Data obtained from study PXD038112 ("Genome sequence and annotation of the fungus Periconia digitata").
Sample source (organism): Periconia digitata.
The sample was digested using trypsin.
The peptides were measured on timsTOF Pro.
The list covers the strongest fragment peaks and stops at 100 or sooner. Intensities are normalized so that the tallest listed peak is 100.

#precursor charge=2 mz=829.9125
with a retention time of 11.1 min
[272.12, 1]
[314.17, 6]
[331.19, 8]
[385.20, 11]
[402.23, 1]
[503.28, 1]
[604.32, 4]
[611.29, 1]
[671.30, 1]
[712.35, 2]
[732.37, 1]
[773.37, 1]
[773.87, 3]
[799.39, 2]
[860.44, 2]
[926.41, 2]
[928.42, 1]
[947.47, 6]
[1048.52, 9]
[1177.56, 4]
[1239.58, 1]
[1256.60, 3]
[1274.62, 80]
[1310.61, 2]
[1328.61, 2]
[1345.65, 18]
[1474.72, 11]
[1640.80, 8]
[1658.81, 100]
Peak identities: y3 +PSK = 331.19, y4 +A = 402.23, y5 +T = 503.28, y6 +T = 604.32, y7 +Q = 732.37, y8 +Q = 860.44, y9 +S = 947.47, y10 +T = 1048.52, y11 +E = 1177.56, y12 +P = 1274.62, y13 +A = 1345.65, y14 +E = 1474.72, y15^2+ +A = 773.37, b3 +IAE = 314.17, b4 +A = 385.20, b6 +PE = 611.29, b7 +T = 712.35, b8 +S = 799.39, b13 = 1328.61, y12-H2O = 1256.60, b12-H2O = 1239.58, b13-H2O = 1310.61, prec = 1658.81, int AEA = 272.12
Peptide call: IAEAPETSQQTTAPSK (almost certain)
Chemical formula: C69H115N19O28
Theoretical neutral mass: 1657.8159 Da
Precursor mass error: -3.3 ppm
Bonds covered: 13 of 15
Source protein: Rho-GAP domain-containing protein (PDIGIT_LOCUS14050, A0A9W4XU89)
Species: Periconia digitata
Precursor neutral mass: 1657.810 Da
Order taken from the database: P14-K16